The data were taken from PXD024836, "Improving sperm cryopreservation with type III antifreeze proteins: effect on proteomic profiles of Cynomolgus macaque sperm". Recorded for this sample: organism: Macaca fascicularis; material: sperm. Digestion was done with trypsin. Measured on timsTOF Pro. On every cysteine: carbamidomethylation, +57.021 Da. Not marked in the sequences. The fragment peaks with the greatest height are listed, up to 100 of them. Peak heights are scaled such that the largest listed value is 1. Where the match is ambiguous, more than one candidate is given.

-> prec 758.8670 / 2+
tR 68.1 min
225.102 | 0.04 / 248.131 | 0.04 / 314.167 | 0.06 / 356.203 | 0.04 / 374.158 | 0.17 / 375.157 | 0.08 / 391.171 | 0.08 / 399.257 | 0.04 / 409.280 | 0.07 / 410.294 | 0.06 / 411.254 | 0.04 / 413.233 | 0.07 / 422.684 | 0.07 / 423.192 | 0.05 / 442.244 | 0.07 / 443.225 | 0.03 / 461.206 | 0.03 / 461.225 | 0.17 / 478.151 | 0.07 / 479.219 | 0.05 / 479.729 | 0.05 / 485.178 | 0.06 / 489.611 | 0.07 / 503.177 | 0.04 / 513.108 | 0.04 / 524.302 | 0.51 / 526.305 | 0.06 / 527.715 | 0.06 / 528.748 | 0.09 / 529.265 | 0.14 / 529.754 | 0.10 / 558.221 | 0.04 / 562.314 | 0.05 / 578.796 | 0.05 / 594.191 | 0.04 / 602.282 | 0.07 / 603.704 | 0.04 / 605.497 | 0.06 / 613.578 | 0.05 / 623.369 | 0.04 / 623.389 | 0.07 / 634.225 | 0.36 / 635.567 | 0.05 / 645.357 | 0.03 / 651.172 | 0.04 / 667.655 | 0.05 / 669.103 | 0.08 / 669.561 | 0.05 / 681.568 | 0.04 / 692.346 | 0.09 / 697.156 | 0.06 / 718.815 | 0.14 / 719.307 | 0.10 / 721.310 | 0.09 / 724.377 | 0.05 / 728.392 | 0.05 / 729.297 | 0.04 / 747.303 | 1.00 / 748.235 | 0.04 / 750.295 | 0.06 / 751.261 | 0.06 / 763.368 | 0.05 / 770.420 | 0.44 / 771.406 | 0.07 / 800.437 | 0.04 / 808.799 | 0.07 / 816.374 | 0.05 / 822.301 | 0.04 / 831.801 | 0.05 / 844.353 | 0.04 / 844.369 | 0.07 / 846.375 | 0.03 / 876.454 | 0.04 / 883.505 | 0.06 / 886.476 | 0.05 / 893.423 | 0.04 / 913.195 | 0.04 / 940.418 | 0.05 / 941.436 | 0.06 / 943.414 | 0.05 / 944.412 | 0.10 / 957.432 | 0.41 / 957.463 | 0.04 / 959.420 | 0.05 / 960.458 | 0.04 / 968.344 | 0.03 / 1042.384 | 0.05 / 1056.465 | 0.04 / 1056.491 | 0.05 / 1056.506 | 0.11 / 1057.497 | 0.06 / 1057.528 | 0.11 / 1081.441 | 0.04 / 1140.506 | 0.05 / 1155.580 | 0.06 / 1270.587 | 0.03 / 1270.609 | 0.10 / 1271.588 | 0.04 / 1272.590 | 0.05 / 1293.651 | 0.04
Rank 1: HSDYMIPLVVDVE (firm)
Modified residues: none
Elemental formula: C68H105N15O22S
Monoisotopic mass: 1515.7279 Da
Precursor mass error: -5.6 ppm
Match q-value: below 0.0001
Order not shown by the fragments: H1-S2, D3-Y4, V12-E13
Assigned peaks:
* 225.10 = b_2
* 314.17 = int VVD
* 374.16 = b_6^2
* 409.28 = int PLVV
* 422.68 = b_7^2
* 461.23 = y_4
* 479.22 = b_8^2
* 485.18 = b_4-H2O
* 503.18 = b_4
* 524.30 = int PLVVD
* 623.37 = int PLVVDV
* 634.23 = b_5
* 729.30 = b_6-H2O
* 747.30 = b_6
* 770.42 = y_7
* 844.37 = b_7
* 883.51 = y_8
* 957.46 = b_8
* 1056.51 = b_9
* 1155.58 = b_10
* 1270.61 = b_11